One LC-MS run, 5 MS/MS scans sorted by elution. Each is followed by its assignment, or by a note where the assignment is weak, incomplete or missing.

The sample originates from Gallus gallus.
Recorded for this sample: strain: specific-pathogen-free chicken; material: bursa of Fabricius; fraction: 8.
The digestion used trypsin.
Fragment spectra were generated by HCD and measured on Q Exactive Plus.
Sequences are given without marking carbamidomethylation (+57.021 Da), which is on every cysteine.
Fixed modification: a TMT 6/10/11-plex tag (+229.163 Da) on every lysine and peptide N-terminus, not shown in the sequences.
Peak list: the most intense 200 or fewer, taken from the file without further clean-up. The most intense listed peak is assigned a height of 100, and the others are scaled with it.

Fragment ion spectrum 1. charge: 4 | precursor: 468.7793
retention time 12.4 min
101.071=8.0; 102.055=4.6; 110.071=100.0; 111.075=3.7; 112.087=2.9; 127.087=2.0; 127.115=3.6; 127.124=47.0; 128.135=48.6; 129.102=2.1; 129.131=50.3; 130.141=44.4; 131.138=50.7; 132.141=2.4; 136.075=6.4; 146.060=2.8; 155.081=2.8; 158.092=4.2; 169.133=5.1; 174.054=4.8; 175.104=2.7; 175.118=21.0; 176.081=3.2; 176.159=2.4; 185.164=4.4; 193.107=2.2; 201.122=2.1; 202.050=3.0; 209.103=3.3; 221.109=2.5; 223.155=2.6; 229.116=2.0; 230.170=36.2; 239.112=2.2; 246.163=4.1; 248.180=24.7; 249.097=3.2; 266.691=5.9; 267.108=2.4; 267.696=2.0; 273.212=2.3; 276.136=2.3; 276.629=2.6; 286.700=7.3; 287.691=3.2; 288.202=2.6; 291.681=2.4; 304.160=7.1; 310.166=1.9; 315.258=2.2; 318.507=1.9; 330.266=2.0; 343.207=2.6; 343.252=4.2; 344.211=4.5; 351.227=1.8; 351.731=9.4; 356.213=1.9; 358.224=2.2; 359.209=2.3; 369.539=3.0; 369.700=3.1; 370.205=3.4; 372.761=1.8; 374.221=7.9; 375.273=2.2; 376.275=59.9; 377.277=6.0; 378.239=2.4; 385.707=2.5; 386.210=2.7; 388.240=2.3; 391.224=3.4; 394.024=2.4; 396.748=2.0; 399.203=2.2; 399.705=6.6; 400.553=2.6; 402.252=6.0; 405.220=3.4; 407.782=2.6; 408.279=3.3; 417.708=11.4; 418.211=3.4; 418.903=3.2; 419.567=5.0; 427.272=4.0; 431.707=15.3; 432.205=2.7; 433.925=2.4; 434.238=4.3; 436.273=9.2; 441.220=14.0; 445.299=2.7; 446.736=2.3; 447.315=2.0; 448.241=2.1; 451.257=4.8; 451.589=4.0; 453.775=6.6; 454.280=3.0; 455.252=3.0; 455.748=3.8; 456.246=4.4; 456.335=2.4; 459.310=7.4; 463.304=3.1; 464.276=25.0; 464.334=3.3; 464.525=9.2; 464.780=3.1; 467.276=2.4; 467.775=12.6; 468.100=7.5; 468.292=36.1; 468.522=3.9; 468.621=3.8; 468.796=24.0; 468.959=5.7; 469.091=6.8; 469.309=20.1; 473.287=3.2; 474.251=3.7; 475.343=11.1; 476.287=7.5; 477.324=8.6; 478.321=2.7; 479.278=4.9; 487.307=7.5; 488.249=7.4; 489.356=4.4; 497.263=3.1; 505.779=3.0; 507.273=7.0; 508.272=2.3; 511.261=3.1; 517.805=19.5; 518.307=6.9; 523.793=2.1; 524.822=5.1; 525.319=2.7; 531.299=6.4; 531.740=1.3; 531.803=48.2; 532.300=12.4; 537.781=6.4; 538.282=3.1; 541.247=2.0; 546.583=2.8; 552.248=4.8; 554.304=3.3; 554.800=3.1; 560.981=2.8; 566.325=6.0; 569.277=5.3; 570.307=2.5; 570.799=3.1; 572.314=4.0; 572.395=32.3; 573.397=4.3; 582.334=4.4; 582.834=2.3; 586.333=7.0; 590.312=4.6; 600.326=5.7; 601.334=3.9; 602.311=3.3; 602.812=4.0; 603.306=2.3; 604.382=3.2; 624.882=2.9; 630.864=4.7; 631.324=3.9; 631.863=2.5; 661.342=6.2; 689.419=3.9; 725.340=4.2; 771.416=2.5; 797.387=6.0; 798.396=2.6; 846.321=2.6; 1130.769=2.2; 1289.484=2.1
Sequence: KDTMQHTPVK
Match probability: 0.60
Could also be: anything else (confidence 0.40)
Precursor neutral mass: 1871.088 Da
Interpreted peaks: 101.071 (immonium Q); 110.071 (immonium H); 111.075 (immonium H+i); 127.124 (tag reporter); 128.135 (tag reporter); 129.131 (tag reporter); 130.141 (tag reporter); 131.138 (tag reporter); 132.141 (tag reporter+i); 230.170 (cleaved tag); 286.700 (y3^2); 351.731 (b2^2); 376.275 (y1); 377.277 (y1+i); 396.748 (y5-H2O^2); 400.553 (b6^3); 402.252 (b3^2); 434.238 (b7^3); 464.276 (parent-H2O^4); 464.525 (parent-NH3^4); 464.780 (parent-NH3^4+i); 475.343 (y2); 531.803 (b5^2); 532.300 (b5^2+i); 572.395 (y3); 573.397 (y3+i); 600.326 (b6^2)

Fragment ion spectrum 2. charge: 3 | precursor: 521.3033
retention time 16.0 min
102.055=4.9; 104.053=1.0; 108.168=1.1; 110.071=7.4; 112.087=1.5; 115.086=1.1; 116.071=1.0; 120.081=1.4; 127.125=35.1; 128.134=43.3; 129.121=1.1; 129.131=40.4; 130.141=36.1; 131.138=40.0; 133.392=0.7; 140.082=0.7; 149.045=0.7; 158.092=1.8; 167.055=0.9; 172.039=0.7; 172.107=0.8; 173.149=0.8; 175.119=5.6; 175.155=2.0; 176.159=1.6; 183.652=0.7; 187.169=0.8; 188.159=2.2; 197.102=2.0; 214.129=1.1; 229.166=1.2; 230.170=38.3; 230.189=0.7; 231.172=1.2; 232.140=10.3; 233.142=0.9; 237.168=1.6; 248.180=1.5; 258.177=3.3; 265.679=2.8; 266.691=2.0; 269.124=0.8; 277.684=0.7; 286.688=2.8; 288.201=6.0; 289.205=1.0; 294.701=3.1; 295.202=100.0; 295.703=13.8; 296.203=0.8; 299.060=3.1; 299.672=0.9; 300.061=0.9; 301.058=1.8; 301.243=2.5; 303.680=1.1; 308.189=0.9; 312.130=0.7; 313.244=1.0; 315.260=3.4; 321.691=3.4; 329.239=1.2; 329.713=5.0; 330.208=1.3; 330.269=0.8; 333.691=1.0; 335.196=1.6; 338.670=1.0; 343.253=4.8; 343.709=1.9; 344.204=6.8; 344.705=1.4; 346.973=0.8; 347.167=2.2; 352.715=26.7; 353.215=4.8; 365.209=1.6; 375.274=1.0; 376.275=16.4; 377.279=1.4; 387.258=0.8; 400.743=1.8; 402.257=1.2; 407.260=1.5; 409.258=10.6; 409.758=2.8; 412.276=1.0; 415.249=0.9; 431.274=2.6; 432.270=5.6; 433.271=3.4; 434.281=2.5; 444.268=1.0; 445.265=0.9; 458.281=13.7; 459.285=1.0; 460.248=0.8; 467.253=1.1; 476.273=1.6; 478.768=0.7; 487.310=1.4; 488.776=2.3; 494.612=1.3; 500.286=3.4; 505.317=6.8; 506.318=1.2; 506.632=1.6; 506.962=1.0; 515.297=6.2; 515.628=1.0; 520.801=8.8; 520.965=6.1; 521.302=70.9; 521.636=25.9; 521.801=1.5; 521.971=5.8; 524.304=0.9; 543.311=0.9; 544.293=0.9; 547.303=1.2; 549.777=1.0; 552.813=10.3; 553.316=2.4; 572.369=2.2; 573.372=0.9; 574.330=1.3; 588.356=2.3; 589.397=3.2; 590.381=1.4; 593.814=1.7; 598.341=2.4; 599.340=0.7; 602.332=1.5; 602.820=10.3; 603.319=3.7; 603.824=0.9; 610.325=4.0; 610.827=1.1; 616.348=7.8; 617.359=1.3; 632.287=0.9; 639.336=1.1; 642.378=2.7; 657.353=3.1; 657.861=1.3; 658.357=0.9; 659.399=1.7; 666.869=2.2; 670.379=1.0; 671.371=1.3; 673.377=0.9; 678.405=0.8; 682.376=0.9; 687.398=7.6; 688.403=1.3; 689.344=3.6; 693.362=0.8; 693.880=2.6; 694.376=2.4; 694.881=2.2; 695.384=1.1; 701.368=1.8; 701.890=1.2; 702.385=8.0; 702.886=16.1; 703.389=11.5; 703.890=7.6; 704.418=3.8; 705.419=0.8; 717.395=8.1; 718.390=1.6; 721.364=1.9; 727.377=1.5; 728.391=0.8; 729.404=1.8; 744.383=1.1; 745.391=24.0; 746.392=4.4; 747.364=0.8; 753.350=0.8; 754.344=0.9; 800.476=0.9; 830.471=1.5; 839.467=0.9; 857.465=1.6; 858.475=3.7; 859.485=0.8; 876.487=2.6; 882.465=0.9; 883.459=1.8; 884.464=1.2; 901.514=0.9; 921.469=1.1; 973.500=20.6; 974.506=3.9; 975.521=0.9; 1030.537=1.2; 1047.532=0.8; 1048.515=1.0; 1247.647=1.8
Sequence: no peptide assigned
Precursor neutral mass: 1560.888 Da

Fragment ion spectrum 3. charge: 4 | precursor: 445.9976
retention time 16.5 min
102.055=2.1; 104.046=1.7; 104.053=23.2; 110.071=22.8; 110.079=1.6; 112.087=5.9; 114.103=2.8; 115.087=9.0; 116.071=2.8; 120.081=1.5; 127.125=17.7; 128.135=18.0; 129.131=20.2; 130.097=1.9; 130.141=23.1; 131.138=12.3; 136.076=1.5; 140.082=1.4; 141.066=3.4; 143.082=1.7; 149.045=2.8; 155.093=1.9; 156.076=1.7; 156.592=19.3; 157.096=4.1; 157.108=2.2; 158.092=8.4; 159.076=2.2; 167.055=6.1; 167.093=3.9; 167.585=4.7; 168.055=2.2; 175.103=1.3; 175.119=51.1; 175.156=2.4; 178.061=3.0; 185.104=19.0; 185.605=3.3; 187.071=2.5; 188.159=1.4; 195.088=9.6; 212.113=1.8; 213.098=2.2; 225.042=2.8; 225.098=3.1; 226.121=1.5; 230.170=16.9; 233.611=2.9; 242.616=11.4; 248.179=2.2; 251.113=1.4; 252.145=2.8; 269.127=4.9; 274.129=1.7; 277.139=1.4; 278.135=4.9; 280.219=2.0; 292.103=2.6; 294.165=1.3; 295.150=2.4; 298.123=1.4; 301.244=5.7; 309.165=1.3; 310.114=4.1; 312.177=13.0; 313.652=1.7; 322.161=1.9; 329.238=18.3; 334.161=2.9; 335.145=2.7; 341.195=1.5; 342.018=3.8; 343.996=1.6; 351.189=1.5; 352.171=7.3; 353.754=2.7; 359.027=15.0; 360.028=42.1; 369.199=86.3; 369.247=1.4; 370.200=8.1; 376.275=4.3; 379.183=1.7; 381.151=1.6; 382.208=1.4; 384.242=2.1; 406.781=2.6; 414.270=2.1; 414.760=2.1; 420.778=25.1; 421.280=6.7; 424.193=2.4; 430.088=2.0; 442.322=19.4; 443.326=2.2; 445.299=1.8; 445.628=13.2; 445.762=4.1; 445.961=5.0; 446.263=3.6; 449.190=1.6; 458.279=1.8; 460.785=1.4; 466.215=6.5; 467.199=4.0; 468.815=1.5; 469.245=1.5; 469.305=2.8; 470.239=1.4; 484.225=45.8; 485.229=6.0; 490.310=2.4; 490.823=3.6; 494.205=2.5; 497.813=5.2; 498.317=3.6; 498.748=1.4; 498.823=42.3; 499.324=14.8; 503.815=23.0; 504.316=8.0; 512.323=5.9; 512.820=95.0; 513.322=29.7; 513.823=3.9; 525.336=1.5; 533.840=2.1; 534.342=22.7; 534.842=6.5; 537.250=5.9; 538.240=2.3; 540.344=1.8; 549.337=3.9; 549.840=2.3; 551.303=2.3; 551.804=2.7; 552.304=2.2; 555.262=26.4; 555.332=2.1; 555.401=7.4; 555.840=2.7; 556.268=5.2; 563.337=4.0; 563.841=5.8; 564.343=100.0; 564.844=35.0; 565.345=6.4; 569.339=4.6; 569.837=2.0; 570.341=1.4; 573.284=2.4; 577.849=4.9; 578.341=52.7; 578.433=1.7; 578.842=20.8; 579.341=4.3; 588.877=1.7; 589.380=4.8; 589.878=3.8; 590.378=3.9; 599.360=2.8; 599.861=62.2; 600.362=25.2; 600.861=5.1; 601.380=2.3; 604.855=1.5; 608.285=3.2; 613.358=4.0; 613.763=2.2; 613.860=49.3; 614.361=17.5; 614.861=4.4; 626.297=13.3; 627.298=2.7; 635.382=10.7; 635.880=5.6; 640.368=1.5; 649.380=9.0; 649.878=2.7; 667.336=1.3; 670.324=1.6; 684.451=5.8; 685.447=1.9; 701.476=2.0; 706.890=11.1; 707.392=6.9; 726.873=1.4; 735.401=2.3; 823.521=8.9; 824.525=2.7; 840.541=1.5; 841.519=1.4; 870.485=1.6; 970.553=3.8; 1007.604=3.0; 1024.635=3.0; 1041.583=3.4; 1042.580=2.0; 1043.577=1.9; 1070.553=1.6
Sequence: not identified
Precursor neutral mass: 1779.961 Da

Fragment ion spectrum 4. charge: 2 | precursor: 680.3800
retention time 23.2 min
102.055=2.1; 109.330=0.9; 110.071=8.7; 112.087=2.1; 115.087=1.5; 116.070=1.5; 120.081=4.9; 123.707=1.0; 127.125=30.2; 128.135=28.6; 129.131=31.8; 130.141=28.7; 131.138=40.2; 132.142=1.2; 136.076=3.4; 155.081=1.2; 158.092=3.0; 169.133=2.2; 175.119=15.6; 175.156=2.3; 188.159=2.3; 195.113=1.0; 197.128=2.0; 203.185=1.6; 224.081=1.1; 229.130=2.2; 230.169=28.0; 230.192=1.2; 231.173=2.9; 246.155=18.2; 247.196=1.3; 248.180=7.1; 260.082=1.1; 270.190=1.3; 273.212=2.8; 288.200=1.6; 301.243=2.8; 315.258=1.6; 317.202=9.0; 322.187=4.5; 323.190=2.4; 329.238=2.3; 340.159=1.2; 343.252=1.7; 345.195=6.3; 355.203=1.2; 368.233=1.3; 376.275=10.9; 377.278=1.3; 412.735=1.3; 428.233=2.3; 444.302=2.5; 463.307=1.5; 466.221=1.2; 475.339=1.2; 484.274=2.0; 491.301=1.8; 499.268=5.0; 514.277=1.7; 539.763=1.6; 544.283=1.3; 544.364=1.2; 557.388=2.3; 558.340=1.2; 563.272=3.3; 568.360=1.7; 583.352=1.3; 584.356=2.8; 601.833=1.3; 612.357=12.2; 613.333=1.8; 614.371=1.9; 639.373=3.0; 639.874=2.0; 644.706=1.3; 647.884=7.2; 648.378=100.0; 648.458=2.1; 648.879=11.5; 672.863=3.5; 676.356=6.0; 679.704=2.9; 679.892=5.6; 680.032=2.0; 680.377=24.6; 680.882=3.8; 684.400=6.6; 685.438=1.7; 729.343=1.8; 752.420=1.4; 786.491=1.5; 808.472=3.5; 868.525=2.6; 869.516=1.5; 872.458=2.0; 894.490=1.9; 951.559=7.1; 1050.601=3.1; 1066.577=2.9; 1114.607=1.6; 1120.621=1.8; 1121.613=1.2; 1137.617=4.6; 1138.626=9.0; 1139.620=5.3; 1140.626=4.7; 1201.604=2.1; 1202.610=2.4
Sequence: DM[Oxidation]AIPVLEAR
Match probability: 0.75
Could also be: anything else (confidence 0.25)
Precursor neutral mass: 1358.745 Da
Interpreted peaks: 102.055 (immonium E); 112.087 (immonium R-NH3); 127.125 (tag reporter); 128.135 (tag reporter); 129.131 (tag reporter); 130.141 (tag reporter); 131.138 (tag reporter); 132.142 (tag reporter+i); 158.092 (y1-NH3); 175.119 (y1); 229.130 (y2-NH3); 230.169 (cleaved tag); 231.173 (cleaved tag+i); 246.155 (y2); 317.202 (a1); 345.195 (b1); 428.233 (b2-CH4SO); 499.268 (y9-H2O^2); 563.272 (b3); 612.357 (b4-CH4SO); 648.378 (parent-CH4SO^2); 648.879 (parent-CH4SO^2+i); 676.356 (b4); 680.377 (parent^2); 680.882 (parent^2+i); 684.400 (y6); 808.472 (b6-CH4SO); 868.525 (y8); 872.458 (b6); 951.559 (y9-CH4SO); 1050.601 (b8-CH4SO); 1114.607 (b8)

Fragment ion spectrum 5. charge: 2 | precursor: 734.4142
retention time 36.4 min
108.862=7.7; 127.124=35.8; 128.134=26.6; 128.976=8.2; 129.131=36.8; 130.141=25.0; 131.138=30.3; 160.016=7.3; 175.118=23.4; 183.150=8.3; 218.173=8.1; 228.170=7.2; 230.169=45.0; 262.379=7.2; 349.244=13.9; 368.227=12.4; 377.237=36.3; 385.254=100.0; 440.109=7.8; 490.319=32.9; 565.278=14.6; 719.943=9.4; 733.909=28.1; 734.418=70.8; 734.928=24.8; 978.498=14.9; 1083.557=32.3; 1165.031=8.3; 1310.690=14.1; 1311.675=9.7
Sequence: FLPFSFDPIR
Match probability: 0.75
Could also be: anything else (confidence 0.25)
Precursor neutral mass: 1466.814 Da
Interpreted peaks: 127.124 (tag reporter); 128.134 (tag reporter); 129.131 (tag reporter); 130.141 (tag reporter); 131.138 (tag reporter); 175.118 (y1); 230.169 (cleaved tag); 349.244 (a1); 368.227 (y3-NH3); 377.237 (b1); 385.254 (y3); 490.319 (b2); 978.498 (y8); 1083.557 (b7)